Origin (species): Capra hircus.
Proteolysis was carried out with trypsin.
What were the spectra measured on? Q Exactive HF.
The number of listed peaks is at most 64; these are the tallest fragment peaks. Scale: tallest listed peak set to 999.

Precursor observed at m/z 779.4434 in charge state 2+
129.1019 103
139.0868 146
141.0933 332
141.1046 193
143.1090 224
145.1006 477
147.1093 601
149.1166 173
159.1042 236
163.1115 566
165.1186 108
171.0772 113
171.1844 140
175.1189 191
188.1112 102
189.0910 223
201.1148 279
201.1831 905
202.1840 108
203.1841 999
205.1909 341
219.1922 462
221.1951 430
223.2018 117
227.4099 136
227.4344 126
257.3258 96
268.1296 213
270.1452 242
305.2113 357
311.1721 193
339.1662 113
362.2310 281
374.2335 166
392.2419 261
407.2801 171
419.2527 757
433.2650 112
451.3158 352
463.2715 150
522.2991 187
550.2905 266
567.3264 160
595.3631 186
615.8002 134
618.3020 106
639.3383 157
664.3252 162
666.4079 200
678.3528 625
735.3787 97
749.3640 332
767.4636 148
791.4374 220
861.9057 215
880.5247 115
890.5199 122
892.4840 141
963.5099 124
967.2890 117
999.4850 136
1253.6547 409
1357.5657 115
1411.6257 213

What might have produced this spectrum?
[+304.2054]-NMQLTAGSK[+304.2054] - very high, 99%

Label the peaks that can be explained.
305.2113 tag ion | 419.2527 b1 | 451.3158 y1 | 522.2991 a2 | 550.2905 b2 | 595.3631 y3 | 666.4079 y4 | 678.3528 b3 | 767.4636 y5 | 791.4374 b4 | 880.5247 y6 | 892.4840 b5 | 963.5099 b6

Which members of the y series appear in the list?
y1, y3, y4, y5 and y6.